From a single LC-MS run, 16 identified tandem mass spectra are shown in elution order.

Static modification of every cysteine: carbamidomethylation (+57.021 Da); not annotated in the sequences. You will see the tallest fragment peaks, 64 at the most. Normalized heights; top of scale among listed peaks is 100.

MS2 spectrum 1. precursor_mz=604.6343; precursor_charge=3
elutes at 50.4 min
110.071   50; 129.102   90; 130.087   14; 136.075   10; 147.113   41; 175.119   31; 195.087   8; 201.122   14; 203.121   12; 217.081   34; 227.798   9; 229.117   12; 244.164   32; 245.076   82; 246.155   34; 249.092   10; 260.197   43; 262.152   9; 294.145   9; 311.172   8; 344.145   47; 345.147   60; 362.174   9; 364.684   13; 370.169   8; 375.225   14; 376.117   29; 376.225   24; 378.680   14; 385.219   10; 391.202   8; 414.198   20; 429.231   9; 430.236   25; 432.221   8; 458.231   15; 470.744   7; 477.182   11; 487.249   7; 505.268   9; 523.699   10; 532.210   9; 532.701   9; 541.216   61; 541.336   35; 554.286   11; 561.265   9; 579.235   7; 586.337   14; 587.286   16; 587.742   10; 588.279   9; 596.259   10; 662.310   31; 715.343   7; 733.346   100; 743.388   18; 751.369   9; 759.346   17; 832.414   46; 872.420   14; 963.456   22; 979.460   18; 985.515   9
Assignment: NPVHNGHALLMQDTHK
Reliability: 0.90
Elemental formula: C77H122N26O23S; Matched intensity: 22%; Bond coverage: 7 of 15; Protein match: Bifunctional 3'-phosphoadenosine 5'-phosphosulfate synthase 1 (Papss1, Q60967); Location: 422-437; Measured neutral mass: 1810.881 Da
Assigned peaks: 129.102 is y1-18, 110.071 is imm(H), 147.113 is y1, 414.198 is b8^2, 759.346 is y6, 130.087 is y1-17, 378.680 is b7^2, 385.219 is y3, 985.515 is y8, 294.145 is b3-17, 751.369 is y13^2, 370.169 is b7-17^2, 311.172 is b3, 470.744 is b9^2

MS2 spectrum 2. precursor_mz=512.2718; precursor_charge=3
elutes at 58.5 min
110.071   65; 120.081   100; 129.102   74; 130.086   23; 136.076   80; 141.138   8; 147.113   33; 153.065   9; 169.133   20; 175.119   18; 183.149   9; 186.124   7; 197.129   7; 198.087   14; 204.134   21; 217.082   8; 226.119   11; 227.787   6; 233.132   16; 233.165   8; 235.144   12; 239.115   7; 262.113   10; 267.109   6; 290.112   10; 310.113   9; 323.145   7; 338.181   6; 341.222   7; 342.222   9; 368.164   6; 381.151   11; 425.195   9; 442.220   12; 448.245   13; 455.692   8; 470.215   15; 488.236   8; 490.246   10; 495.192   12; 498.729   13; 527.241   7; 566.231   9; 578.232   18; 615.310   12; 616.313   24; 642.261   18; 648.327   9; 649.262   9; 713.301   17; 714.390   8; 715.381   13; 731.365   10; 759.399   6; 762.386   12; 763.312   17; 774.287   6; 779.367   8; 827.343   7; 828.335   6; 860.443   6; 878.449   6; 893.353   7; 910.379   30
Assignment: KVYFHTDAAQAVGK
Reliability: 0.90
Elemental formula: C70H107N19O20; Matched intensity: 43%; Bond coverage: 4 of 13; Protein match: Cysteine desulfurase (Nfs1, Q9Z1J3); Location: 228-241; Measured neutral mass: 1533.794 Da
Assigned peaks: 120.081 is imm(F), 136.076 is imm(Y), 129.102 is y1-18, 110.071 is imm(H), 147.113 is y1, 130.086 is y1-17, 204.134 is y2, 490.246 is y10-18^2, 186.124 is y2-18, 860.443 is y9, 338.181 is b5^2, 759.399 is y8

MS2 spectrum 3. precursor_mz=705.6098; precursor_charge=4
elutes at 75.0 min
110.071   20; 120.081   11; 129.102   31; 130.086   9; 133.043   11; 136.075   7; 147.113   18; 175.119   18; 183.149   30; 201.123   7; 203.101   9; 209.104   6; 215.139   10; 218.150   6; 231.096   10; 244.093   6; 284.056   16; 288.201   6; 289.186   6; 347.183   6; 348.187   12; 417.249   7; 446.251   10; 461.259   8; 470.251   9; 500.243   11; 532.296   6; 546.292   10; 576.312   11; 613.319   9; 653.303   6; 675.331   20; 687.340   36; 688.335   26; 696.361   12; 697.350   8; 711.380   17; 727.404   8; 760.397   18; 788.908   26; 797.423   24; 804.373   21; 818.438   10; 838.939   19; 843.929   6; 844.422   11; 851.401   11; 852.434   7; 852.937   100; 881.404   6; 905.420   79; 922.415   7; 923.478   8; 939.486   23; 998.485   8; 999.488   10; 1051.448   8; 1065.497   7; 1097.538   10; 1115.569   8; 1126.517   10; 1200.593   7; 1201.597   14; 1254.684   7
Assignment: VTRPQELDLTTHQGQPITEEEQAAK
Reliability: 0.99
Elemental formula: C119H195N35O44; Matched intensity: 56%; Bond coverage: 17 of 24; Protein match: Ras association (RalGDS/AF-6) and pleckstrin homology domains 1 (Raph1, F2Z3U3); Location: 227-251; Measured neutral mass: 2818.410 Da
Assigned peaks: 852.937 is b15^2, 905.420 is y8, 129.102 is y1-18, 788.908 is b14^2, 939.486 is b8, 804.373 is y7, 110.071 is imm(H), 675.331 is y6, 147.113 is y1, 760.397 is b13^2, 711.380 is b6, 696.361 is b12^2, 844.422 is b22^3, 231.096 is internal TE, 1097.538 is y10-18, 215.139 is internal LT, 546.292 is y5, 470.251 is b8^2, 203.101 is internal TT, 130.086 is y1-17, 1115.569 is y10, 998.485 is y18^2, 201.123 is b2, 417.249 is y4, 1254.684 is b11, 289.186 is y3, 843.929 is b15-18^2, 218.150 is y2, 347.183 is b6-18^2

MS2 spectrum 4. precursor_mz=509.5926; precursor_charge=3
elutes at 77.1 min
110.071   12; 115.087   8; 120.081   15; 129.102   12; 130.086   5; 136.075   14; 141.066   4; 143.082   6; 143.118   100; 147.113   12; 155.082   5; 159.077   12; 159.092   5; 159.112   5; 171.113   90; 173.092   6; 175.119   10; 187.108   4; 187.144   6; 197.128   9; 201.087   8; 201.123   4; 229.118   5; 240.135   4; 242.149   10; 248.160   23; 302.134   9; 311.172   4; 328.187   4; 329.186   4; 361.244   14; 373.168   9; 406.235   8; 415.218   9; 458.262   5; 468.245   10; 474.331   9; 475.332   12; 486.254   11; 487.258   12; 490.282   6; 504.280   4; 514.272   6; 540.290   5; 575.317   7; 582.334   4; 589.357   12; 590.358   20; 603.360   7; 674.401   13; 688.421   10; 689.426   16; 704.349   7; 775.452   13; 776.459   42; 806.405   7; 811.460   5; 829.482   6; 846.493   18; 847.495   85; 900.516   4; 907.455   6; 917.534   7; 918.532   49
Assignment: EAAEVSEHAIMLAR
Reliability: 0.90
Elemental formula: C64H107N19O22S; Matched intensity: 9%; Bond coverage: 7 of 13; Protein match: HEAT repeat-containing protein 5A (Heatr5a, Q5PRF0); Location: 1098-1111; Measured neutral mass: 1525.756 Da
Assigned peaks: 674.401 is y6, 110.071 is imm(H), 175.119 is y1, 201.087 is b2, 406.235 is y7^2, 603.360 is y5, 173.092 is a2, 514.272 is y9^2, 490.282 is y4, 811.460 is y7
Another precursor seems to contribute: VAASVDLITK (2+), giving 147.113 is y1, 171.113 is b2, 242.149 is b3, 248.160 is y2, 361.244 is y3, 474.331 is y4, 589.357 is y5, 688.421 is y6, 775.452 is y7, 846.493 is y8, 917.534 is y9

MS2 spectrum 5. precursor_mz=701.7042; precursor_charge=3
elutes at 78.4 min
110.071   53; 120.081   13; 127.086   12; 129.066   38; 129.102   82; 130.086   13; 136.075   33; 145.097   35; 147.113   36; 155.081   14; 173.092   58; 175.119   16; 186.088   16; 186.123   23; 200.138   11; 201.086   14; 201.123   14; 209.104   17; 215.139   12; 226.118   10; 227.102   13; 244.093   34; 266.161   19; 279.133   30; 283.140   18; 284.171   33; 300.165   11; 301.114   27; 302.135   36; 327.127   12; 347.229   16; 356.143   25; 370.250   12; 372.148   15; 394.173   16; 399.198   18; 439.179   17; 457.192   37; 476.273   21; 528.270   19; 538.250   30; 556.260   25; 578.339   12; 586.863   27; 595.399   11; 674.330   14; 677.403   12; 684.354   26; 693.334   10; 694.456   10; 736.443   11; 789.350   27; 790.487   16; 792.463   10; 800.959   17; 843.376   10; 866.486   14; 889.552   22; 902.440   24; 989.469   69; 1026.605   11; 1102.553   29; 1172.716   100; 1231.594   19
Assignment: GAGDAMENGKPGPVQVVLVHK
Reliability: 0.99
Elemental formula: C91H151N27O28S; Matched intensity: 42%; Bond coverage: 11 of 20; Protein match: Atlastin-3 (Atl3, Q91YH5); Location: 14-34; Measured neutral mass: 2102.091 Da
Assigned peaks: 1172.716 is y11, 129.102 is y1-18, 110.071 is imm(H), 129.066 is b2, 457.192 is b10-18^2, 147.113 is y1, 244.093 is internal AGD, 284.171 is y2, 586.863 is y11^2, 301.114 is b4, 266.161 is y2-18, 800.959 is y15^2, 186.088 is b3, 372.148 is b5, 866.486 is y16^2, 130.086 is y1-17, 578.339 is y11-17^2, 595.399 is y5, 736.443 is y14^2, 300.165 is internal NGK, 694.456 is y6, 792.463 is y15-17^2
Another precursor seems to contribute: TAELSLDQFHDK (2+), giving 173.092 is b2, 302.135 is b3, 399.198 is y3, 674.330 is y5, 789.350 is y6, 902.440 is y7, 989.469 is y8, 1102.553 is y9, 1231.594 is y10

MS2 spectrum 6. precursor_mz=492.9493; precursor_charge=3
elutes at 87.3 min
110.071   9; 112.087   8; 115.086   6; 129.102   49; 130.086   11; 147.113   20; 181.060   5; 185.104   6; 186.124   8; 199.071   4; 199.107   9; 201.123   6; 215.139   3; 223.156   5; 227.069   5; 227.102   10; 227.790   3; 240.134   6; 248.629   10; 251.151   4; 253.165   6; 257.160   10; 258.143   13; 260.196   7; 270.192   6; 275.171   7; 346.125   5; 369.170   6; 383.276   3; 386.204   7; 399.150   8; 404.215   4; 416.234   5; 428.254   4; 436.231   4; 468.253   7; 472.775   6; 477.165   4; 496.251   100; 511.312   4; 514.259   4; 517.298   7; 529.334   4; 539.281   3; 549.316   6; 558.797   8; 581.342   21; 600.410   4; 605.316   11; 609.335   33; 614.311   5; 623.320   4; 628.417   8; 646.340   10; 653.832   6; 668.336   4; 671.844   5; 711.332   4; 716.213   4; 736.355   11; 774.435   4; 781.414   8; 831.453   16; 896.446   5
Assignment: KIISSVIMTEDIK
Reliability: 0.90
Elemental formula: C65H117N15O21S; Matched intensity: 20%; Bond coverage: 5 of 12; Protein match: Eukaryotic translation initiation factor 4 gamma 1 (Eif4g1, Q6NZJ6); Location: 718-730; Measured neutral mass: 1475.826 Da
Assigned peaks: 129.102 is y1-18, 147.113 is y1, 605.316 is y5, 130.086 is y1-17, 736.355 is y6, 260.196 is y2, 428.254 is b8-17^2, 529.334 is b5
Another precursor seems to contribute: EDLRLPEGDLGKEIEQK (4+), giving 275.171 is y2, 404.215 is y3, 514.259 is b4, 517.298 is y4, 646.340 is y5, 774.435 is y6, 831.453 is y7

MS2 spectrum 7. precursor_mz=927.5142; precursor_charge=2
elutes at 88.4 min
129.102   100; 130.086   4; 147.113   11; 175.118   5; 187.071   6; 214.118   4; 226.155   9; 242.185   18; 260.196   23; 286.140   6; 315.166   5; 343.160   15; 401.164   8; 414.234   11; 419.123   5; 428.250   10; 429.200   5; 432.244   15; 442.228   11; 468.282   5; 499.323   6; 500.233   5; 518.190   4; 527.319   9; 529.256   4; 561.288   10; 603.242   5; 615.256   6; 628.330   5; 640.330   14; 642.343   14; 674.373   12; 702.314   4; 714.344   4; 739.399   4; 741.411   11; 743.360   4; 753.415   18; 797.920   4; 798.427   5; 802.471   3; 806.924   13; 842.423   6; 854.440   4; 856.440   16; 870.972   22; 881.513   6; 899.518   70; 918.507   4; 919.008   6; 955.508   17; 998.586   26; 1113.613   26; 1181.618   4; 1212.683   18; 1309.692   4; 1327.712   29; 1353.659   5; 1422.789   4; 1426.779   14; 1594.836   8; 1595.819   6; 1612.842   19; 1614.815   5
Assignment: IKGEVDVDVPKLEGDLK
Reliability: 0.99
Elemental formula: C82H140N20O28; Matched intensity: 84%; Bond coverage: 14 of 16; Protein match: AHNAK nucleoprotein (Ahnak, E9Q616); Location: 2384-2400; Measured neutral mass: 1853.014 Da
Assigned peaks: 129.102 is y1-18, 899.518 is y8, 1327.712 is y12, 998.586 is y9, 1113.613 is y10, 260.196 is y2, 870.972 is y16^2, 1612.842 is y15, 242.185 is b2, 1212.683 is y11, 955.508 is b9, 856.440 is b8, 432.244 is y4, 642.343 is b6, 640.330 is internal PKLEGD, 1426.779 is y13, 806.924 is y15^2, 674.373 is y6, 741.411 is b7, 147.113 is y1, 414.234 is y4-18, 428.250 is b4, 561.288 is y5, 527.319 is b5, 226.155 is internal PK, 401.164 is internal GEVD, 1594.836 is b15, 187.071 is internal GE, 881.513 is y8-18, 1595.819 is y15-17, 919.008 is p-17^2, 499.323 is a5, 286.140 is internal GEV, 315.166 is internal KGE, 468.282 is internal PKLE, 798.427 is b15^2 iso1, 429.200 is internal VDVD, 918.507 is p-18^2, 797.920 is b15^2, 1309.692 is y12-18, 130.086 is y1-17, 1422.789 is b13, 802.471 is y7

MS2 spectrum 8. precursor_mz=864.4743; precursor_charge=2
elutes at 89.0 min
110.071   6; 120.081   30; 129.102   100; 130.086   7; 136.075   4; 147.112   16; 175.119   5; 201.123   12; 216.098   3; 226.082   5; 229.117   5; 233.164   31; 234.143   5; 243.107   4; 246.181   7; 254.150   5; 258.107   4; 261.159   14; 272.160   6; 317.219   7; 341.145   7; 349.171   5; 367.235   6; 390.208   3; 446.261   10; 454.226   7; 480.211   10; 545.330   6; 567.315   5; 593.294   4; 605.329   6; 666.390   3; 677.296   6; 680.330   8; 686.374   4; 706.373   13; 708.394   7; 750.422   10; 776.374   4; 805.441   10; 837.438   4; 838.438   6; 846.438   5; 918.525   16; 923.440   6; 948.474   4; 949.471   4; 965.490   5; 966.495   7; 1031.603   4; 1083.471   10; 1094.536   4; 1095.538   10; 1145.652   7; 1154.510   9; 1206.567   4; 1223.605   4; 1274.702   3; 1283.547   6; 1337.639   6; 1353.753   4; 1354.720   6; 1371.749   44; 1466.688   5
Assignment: DLKPENILVTSNGTVK
Reliability: 0.90
Elemental formula: C75H130N20O26; Matched intensity: 50%; Bond coverage: 11 of 15; Protein match: Cyclin-dependent kinase 4 (Cdk4, P30285); Location: 140-155; Measured neutral mass: 1726.934 Da
Assigned peaks: 129.102 is y1-18, 1371.749 is y13, 147.112 is y1, 918.525 is y9, 706.373 is y7, 201.123 is a2, 805.441 is y8, 750.422 is y14^2, 680.330 is b6-17, 341.145 is internal PEN, 1145.652 is y11, 246.181 is y2, 130.086 is y1-17, 454.226 is internal PENI, 605.329 is y6, 1354.720 is y13-17, 567.315 is internal PENIL, 229.117 is b2, 686.374 is y13^2, 1031.603 is y10, 1274.702 is y12

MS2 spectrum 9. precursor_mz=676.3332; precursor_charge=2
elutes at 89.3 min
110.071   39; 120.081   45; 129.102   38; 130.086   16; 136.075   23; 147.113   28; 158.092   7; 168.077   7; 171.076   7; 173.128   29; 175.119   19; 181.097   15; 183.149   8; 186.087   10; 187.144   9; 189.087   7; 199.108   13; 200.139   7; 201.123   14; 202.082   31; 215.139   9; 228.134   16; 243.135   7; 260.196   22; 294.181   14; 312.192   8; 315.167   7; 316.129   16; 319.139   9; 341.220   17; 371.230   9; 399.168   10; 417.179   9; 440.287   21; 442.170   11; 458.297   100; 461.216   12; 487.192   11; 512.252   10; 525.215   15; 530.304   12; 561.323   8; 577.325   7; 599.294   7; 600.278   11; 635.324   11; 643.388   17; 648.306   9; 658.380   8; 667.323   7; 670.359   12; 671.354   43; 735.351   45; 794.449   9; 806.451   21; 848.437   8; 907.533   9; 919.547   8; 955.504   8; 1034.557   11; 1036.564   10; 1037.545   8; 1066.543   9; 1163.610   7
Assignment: QGFGNLPICM(+15.99)AK
Reliability: 0.90
Elemental formula: C58H94N16O17S2; Matched intensity: 36%; Bond coverage: 5 of 11; Measured neutral mass: 1350.652 Da
Assigned peaks: 120.081 is imm(F), 735.351 is y6, 671.354 is y6-64, 129.102 is y1-18, 147.113 is y1, 130.086 is y1-17, 316.129 is b3-17, 525.215 is y4, 201.123 is y2-17, 461.216 is y4-64, 600.278 is b6-17, 487.192 is b5-17, 186.087 is b2, 319.139 is internal FGN, 955.504 is y9-64, 848.437 is y7, 200.139 is y2-18, 168.077 is b2-18, 667.323 is p-18^2, 599.294 is b6-18, 158.092 is a2

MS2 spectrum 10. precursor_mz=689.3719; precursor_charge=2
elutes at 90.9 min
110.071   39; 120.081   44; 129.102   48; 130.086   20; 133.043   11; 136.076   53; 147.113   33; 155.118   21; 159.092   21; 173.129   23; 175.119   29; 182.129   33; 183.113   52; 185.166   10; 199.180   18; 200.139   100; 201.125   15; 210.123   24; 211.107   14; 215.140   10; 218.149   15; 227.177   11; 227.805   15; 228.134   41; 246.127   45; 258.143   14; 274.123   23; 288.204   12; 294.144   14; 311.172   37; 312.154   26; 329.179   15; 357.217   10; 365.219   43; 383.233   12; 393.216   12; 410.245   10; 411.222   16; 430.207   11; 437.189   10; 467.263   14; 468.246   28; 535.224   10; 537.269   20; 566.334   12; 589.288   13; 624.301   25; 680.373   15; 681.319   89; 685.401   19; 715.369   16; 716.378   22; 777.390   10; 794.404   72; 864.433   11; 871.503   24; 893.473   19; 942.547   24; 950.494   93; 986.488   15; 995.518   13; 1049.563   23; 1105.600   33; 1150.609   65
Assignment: QVTVGVIGSGDFAK
Reliability: 0.99
Elemental formula: C61H100N16O20; Matched intensity: 59%; Bond coverage: 11 of 13; Protein match: Metalloreductase STEAP2 (Steap2, Q8BWB6); Location: 29-42; Measured neutral mass: 1376.729 Da
Assigned peaks: 200.139 is a2, 950.494 is y10, 681.319 is y7, 794.404 is y8, 1150.609 is y12, 129.102 is y1-18, 120.081 is imm(F), 365.219 is y3, 228.134 is b2, 311.172 is b3-18, 147.113 is y1, 468.246 is b5-17, 312.154 is b3-17, 624.301 is y6, 210.123 is b2-18, 1049.563 is y11, 130.086 is y1-17, 537.269 is y5, 893.473 is y9, 411.222 is b4-17, 329.179 is b3, 218.149 is y2, 201.125 is y2-17, 680.373 is p-18^2, 211.107 is b2-17, 258.143 is internal TVG, 467.263 is b5-18, 995.518 is b11-18, 566.334 is b6-18

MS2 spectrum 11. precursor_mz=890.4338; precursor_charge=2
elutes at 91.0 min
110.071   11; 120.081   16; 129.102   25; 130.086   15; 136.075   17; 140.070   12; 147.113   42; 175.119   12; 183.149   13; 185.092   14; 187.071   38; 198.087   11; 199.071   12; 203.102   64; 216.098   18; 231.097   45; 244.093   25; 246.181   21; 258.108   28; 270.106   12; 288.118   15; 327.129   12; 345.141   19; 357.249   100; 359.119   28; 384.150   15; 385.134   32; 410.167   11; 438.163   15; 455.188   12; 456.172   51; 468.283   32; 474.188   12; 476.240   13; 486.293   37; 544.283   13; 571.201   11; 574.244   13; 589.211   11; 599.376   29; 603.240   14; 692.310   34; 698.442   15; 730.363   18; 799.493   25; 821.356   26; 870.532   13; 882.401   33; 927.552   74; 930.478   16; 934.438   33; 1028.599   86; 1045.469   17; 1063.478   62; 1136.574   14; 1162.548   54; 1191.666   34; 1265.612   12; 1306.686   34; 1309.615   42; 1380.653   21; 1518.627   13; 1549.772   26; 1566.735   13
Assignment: TEGGEDYTGATVIEPLK
Reliability: 0.99
Elemental formula: C77H122N18O30; Matched intensity: 57%; Bond coverage: 14 of 16; Protein match: DNA polymerase (Pold1, Q91VT0); Location: 573-589; Measured neutral mass: 1778.853 Da
Assigned peaks: 357.249 is y3, 1028.599 is y10, 927.552 is y9, 203.102 is a2, 456.172 is b5-18, 231.097 is b2, 147.113 is y1, 187.071 is internal EG, 486.293 is y4, 1306.686 is y12, 1191.666 is y11, 468.283 is y4-18, 599.376 is y5, 359.119 is internal GGED, 1549.772 is y15, 799.493 is y7, 244.093 is internal EGG, 129.102 is y1-18, 345.141 is b4, 136.075 is imm(Y), 130.086 is y1-17, 698.442 is y6, 288.118 is b3, 870.532 is y8, 474.188 is b5, 270.106 is b3-18, 327.129 is b4-18, 571.201 is b6-18, 589.211 is b6
Another precursor seems to contribute: QSGEAFVELESEDDVK (2+), giving 216.098 is b2, 246.181 is y2, 692.310 is y6, 821.356 is y7, 934.438 is y8, 1063.478 is y9, 1162.548 is y10, 1309.615 is y11, 1380.653 is y12

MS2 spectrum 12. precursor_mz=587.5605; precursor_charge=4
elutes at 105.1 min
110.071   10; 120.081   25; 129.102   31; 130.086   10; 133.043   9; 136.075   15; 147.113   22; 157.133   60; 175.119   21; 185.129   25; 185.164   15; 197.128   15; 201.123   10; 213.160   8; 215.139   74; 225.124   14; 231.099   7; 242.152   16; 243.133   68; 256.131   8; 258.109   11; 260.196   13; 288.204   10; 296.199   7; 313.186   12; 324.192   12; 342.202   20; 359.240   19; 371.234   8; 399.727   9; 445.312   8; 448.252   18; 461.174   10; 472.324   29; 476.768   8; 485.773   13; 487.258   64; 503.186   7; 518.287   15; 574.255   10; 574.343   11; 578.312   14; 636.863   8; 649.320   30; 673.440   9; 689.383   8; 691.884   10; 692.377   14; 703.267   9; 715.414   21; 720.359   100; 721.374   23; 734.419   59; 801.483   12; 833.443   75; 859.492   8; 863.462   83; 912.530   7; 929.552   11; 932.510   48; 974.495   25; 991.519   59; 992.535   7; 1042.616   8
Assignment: EKDTSCLLQTELQQVEGLKK
Reliability: 0.90
Elemental formula: C99H171N27O36S; Matched intensity: 11%; Bond coverage: 6 of 19; Protein match: RUN and FYVE domain-containing protein 1 (Rufy1, Q8BIJ7); Location: 572-591; Measured neutral mass: 2346.213 Da
Assigned peaks: 129.102 is y1-18, 147.113 is y1, 692.377 is y12-17^2, 801.483 is y7, 929.552 is y8, 691.884 is y12-18^2, 130.086 is y1-17, 133.043 is imm(C(cam)), 703.267 is b6-18, 1042.616 is y9, 445.312 is y4, 636.863 is y11^2, 912.530 is y8-17
Another precursor seems to contribute: ALQEFDLALR (2+), giving 175.119 is y1, 185.129 is b2, 288.204 is y2, 313.186 is b3, 359.240 is y3, 472.324 is y4, 734.419 is y6, 863.462 is y7, 991.519 is y8

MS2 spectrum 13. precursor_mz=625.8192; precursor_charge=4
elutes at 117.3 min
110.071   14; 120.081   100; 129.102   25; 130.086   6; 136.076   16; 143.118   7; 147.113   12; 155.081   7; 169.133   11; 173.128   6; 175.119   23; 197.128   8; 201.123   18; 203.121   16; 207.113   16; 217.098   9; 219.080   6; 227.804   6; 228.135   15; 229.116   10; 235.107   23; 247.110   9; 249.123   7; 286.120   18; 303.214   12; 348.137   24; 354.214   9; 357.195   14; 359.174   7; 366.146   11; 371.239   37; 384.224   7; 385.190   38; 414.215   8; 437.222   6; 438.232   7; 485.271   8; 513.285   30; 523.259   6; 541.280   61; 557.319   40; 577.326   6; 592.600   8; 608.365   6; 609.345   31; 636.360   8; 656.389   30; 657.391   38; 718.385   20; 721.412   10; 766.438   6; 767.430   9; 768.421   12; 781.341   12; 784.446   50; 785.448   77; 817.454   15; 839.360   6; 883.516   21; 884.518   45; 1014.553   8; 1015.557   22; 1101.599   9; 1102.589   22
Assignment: GHSLAGEEFMGLGLGNLVSGGVDKR
Reliability: 0.90
Elemental formula: C107H174N32O35S; Matched intensity: 19%; Bond coverage: 9 of 24; Protein match: Brefeldin A-inhibited guanine nucleotide-exchange protein 2 (Arfgef2, A2A5R2); Location: 1034-1058; Measured neutral mass: 2499.248 Da
Assigned peaks: 120.081 is imm(F), 175.119 is y1, 718.385 is y7, 817.454 is y8, 110.071 is imm(H), 781.341 is b8, 303.214 is y2, 721.412 is y15^2, 1101.599 is y11, 636.360 is y13^2, 523.259 is b6
Another precursor seems to contribute: FSMVQVWPVR (2+), giving 235.107 is b2, 366.146 is b3, 371.239 is y3, 557.319 is y4, 656.389 is y5, 784.446 is y6, 883.516 is y7, 1014.553 is y8

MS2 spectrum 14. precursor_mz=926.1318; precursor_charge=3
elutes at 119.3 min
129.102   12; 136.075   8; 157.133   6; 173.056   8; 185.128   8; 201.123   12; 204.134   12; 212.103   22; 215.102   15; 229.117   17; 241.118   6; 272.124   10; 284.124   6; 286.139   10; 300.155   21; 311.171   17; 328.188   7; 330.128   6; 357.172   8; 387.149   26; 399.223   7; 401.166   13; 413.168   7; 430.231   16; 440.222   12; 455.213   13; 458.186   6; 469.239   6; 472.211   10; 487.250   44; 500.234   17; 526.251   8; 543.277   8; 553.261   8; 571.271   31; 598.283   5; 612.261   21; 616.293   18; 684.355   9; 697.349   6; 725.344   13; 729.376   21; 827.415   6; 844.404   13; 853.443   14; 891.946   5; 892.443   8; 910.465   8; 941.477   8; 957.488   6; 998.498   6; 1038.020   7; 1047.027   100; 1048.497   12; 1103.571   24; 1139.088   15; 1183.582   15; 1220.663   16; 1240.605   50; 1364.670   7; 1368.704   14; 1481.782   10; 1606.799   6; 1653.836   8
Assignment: GDVDLALPNVEGDLKGPEIDIEGPEGK
Reliability: 0.99
Elemental formula: C120H194N30O45; Matched intensity: 85%; Bond coverage: 21 of 26; Protein match: AHNAK nucleoprotein (Ahnak, E9Q616); Location: 4253-4279; Measured neutral mass: 2775.374 Da
Assigned peaks: 1047.027 is y20^2, 1240.605 is y12, 487.250 is y5, 571.271 is b6, 387.149 is b4, 1103.571 is y21^2, 212.103 is internal PN, 300.155 is internal DLA, 612.261 is internal PNVEGD, 729.376 is y7, 616.293 is y6, 311.171 is internal PNV, 229.117 is internal DL, 500.234 is b5, 430.231 is y4, 1139.088 is y22^2, 1183.582 is y11, 215.102 is internal DV, 1368.704 is y13, 401.166 is internal VEGD, 455.213 is internal PEID, 844.404 is y8, 204.134 is y2, 129.102 is y1-18, 201.123 is internal DL-28, 1481.782 is y14, 272.124 is b3, 286.139 is internal VEG, 684.355 is b7, 910.465 is b18^2, 543.277 is a6, 553.261 is b6-18, 892.443 is y17^2 iso1, 941.477 is y18^2, 1653.836 is y16, 173.056 is b2, 185.128 is internal LA, 413.168 is internal EGPE, 1038.020 is y20-18^2, 328.188 is internal VDL, 399.223 is internal VDLA, 957.488 is y9, 284.124 is internal GPE, 330.128 is internal DVD, 827.415 is y16^2, 157.133 is internal LA-28, 998.498 is y19^2, 469.239 is y5-18, 598.283 is y6-18, 891.946 is y17^2

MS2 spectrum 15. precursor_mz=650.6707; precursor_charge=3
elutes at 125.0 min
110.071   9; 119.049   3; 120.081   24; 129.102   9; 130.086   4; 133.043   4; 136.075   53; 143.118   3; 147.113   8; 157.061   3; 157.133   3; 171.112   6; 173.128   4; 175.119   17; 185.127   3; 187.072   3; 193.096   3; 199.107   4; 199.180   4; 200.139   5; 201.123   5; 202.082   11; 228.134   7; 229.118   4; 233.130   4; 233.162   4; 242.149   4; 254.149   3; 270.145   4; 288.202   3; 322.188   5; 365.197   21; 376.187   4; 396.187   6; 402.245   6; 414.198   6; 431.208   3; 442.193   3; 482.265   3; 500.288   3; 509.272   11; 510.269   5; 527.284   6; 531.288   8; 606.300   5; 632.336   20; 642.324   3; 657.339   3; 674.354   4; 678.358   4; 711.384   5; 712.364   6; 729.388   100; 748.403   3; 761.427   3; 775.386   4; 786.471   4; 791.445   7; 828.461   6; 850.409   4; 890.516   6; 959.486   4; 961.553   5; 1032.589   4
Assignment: EGINIFLDGYVPTENLR
Reliability: 0.99
Elemental formula: C88H136N22O28; Matched intensity: 69%; Bond coverage: 12 of 16; Protein match: ATP-binding cassette sub-family E member 1 (Abce1, P61222); Location: 307-323; Measured neutral mass: 1948.990 Da
Assigned peaks: 729.388 is y6, 136.075 is imm(Y), 120.081 is imm(F), 365.197 is y6^2, 632.336 is y5, 175.119 is y1, 509.272 is b5-18, 531.288 is y4, 228.134 is internal IN, 171.112 is internal GI, 828.461 is y7, 402.245 is y3, 396.187 is b4-18, 527.284 is b5, 712.364 is y12^2, 414.198 is b4, 200.139 is internal IN-28, 201.123 is internal LD-28, 711.384 is y6-18, 674.354 is b6, 376.187 is internal FLD, 199.107 is internal PT, 959.486 is b9, 229.118 is internal LD, 143.118 is internal GI-28, 288.202 is y2, 187.072 is b2, 442.193 is internal PTEN

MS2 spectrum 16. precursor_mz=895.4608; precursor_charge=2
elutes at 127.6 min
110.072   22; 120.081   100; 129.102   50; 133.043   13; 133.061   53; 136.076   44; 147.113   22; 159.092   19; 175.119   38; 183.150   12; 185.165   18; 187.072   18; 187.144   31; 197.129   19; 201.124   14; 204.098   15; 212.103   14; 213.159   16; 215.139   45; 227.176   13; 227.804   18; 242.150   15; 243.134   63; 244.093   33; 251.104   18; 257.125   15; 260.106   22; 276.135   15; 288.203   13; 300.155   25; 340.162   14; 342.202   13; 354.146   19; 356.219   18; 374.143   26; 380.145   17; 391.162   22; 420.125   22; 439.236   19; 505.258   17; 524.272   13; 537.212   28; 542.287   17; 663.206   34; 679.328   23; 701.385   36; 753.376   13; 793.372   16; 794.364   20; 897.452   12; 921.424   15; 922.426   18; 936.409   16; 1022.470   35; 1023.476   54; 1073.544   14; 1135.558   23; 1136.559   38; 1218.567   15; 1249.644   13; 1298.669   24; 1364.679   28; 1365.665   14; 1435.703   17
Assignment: LELADLLTQNPEMFR
Reliability: 0.99
Elemental formula: C79H128N20O25S; Matched intensity: 30%; Bond coverage: 9 of 14; Protein match: Ubiquitin/ISG15-conjugating enzyme E2 L6 (Ube2l6, Q9QZU9); Location: 123-137; Measured neutral mass: 1788.907 Da
Assigned peaks: 120.081 is imm(F), 243.134 is b2, 215.139 is a2, 175.119 is y1, 1022.470 is y8, 300.155 is internal LAD, 1135.558 is y9, 679.328 is y5, 356.219 is b3, 542.287 is b5, 793.372 is y6, 921.424 is y7, 340.162 is internal QNP, 342.202 is internal DLL, 524.272 is b5-18

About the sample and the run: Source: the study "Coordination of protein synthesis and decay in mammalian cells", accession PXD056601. Sample species: Mus musculus. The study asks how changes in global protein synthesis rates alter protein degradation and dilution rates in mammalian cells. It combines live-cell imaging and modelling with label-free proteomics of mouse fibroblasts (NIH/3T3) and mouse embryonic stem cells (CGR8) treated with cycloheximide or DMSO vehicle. Proteins were digested with trypsin. Fragmentation: HCD; instrument: Orbitrap Exploris 480.